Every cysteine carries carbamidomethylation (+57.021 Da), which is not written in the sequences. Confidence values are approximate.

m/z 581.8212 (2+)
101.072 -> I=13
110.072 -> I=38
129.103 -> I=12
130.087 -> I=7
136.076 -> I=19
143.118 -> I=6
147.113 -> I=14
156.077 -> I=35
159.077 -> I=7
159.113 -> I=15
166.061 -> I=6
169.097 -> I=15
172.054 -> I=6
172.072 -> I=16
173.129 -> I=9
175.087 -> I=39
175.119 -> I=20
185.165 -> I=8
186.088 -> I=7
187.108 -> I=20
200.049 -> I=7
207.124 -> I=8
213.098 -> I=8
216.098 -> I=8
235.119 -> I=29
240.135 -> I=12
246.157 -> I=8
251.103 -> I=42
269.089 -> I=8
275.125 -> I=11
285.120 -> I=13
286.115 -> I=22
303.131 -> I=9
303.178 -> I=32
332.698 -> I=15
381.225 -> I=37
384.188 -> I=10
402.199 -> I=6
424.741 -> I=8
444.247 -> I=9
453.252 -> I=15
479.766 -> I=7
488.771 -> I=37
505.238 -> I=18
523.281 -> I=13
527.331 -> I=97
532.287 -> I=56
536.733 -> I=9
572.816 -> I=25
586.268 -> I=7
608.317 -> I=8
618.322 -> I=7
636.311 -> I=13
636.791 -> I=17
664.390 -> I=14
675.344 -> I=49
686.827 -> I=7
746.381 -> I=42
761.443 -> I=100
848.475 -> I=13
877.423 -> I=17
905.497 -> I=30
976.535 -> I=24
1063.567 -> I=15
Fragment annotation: 761.443 (y7+); 527.331 (y5+); 532.287 (y11++); 110.072 (immonium H); 381.225 (y7++); 488.771 (y10++); 905.497 (y9+); 235.119 (internal PH); 572.816 (precursor-H2O++); 976.535 (y10+); 175.119 (y1+); 187.108 (b2+); 159.113 (a2+); 332.698 (y6++); 453.252 (y9++); 1063.567 (y11+); 169.097 (b2-H2O+); 664.390 (y6+); 523.281 (y11-H2O++); 636.311 (b7+); 848.475 (y8+); 240.135 (b3-H2O+); 384.188 (b5-H2O+); 444.247 (y9-H2O++); 303.131 (internal SAGS); 216.098 (internal SAG); 246.157 (y2+); 207.124 (internal PH-CO); 608.317 (a7+); 424.741 (y8++); 159.077 (internal SA); 479.766 (y10-H2O++); 402.199 (b5+)
Peptide candidates:
- VSAGSPHPAIAR (99%)
PTMs: none
Theoretical neutral mass: 1161.6255 Da
Error: +2.1 ppm
Share of listed intensity explained: 59%
Precursor neutral mass: 1161.628 Da

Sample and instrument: Origin (species): Homo sapiens. Conditions of this sample: material: blood plasma. Which fragmentation method? HCD.